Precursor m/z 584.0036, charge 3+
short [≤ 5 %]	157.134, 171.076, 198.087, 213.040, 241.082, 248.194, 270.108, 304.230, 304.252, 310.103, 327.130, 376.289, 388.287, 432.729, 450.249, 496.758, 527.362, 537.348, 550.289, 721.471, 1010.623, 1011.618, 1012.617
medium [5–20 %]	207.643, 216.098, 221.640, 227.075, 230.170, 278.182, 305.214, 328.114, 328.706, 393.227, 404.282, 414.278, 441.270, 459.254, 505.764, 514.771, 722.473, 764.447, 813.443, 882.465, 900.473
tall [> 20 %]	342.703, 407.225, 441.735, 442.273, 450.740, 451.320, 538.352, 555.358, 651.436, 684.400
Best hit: (+304.21)-HIEESQALSK(+304.21)
ID confidence: very high, 99%
Alternative assignments: n/a
Mods: a TMTpro tag on the N-terminus and a TMTpro tag on K10; Elemental formula: C64[13C]14H130N16[15N]4O24; Theoretical neutral mass: 1748.9918 Da; Precursor error: -1.6 ppm; Intensity explained: 77%; Bond coverage: 9 of 9; Protein match: Alpha-fetoprotein (Afp, P02772); Residues: 400-409; Neutral mass: 1748.989 Da; Residues the ladder does not order: none
Labelled peaks: 198.087 (int SQ-H2O); 216.098 (int SQ); 221.640 (b(1)^2); 278.182 (b(2)^2); 305.214 (tag ion); 342.703 (b(3)^2); 407.225 (b(4)^2); 414.278 (a(1)); 441.735 (b(5)-H2O^2); 442.273 (b(1)); 450.740 (b(5)^2); 451.320 (y(1)); 505.764 (b(6)-H2O^2); 514.771 (b(6)^2); 527.362 (a(2)); 537.348 (b(2)-H2O); 538.352 (y(2)); 550.289 (b(7)^2); 555.358 (b(2)); 651.436 (y(3)); 684.400 (b(3)); 722.473 (y(4)); 813.443 (b(4)); 882.465 (b(5)-H2O); 900.473 (b(5))

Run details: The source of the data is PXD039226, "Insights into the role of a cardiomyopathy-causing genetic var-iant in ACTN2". Organism(s): Mus musculus. The sample: strain: C57BL/6J; material: embryonic heart ventricle; time: embryonic day 15.5; multiplexed genotypes: wild type and homozygous Actn2 p.Met228Thr (6 each). For digestion, trypsin was used. These spectra were measured on Q Exactive HF.